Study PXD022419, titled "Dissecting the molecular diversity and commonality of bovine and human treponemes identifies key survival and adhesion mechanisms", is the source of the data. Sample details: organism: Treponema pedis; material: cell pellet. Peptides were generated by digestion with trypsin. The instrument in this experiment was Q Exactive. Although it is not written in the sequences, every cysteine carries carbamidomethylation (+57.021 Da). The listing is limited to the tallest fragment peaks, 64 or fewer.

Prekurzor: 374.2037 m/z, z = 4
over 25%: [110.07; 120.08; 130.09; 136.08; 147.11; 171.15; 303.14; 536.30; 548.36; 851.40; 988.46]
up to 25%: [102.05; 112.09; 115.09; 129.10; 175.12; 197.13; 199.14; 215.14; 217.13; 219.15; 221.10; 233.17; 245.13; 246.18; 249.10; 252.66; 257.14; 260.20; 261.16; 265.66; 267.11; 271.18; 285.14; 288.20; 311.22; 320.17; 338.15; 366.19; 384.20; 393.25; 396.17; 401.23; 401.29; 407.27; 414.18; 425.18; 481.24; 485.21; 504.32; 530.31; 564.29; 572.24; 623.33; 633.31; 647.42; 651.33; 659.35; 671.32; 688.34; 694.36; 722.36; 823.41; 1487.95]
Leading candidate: LYRPFSAEHFVK
Certainty: 99%
Monoisotopic mass: 1492.7827 Da | Precursor error: +2.0 ppm | Cleavages seen: 6 of 11 | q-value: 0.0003 | Protein match: Pyruvate ferredoxin/flavodoxin oxidoreductase (TPE_0803, S6A867) | Residues: 298-309 | Observed mass: 1492.786 Da
Peak labels:
mz,ion
102.05,imm. E
110.07,imm. H
112.09,imm. R-17
120.08,imm. F
129.10,y1-18
130.09,y1-17
136.08,imm. Y
147.11,y1
197.13,y3(2+)
217.13,b3(2+)
246.18,y2
265.66,b4(2+)
338.15,AEH internal
384.20,HFV internal
393.25,y3
396.17,EHF-18 internal
414.18,EHF internal
425.18,SAEH internal
485.21,AEHF internal
530.31,b4
564.29,YRPF internal
659.35,y5